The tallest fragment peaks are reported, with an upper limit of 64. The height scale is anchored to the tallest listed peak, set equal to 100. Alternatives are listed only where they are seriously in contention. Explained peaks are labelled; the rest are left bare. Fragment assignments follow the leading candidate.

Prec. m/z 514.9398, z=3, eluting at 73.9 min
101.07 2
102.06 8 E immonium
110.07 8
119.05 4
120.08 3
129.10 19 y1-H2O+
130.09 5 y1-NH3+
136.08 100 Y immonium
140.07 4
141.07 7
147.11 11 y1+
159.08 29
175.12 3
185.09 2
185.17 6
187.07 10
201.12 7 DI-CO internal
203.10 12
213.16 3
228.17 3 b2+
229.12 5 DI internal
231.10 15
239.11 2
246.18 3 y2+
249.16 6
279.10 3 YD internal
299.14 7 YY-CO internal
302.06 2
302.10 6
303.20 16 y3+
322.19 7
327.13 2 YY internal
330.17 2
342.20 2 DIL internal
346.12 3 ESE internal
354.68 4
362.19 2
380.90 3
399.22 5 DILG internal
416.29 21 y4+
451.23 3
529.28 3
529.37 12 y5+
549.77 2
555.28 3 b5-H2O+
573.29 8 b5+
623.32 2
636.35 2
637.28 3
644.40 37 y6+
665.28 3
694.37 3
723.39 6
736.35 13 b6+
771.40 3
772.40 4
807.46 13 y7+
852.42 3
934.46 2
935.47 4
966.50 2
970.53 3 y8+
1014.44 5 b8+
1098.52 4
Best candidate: VKESEYYDILGVK
Reliability: almost certain, 99%
PTMs: none | Monoisotopic mass: 1541.7977 Da | Error: -0.1 ppm | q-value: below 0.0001 | Protein match: (thale cress) hypothetical protein (At4g39150, A0A384LIF6)

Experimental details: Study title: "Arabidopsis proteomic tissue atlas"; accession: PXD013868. Source species: Arabidopsis thaliana. Sample conditions: strain: Columbia-0; genotype: wild type. The protein sample was treated with trypsin for digestion. Instrument: Q Exactive HF; fragmentation: HCD.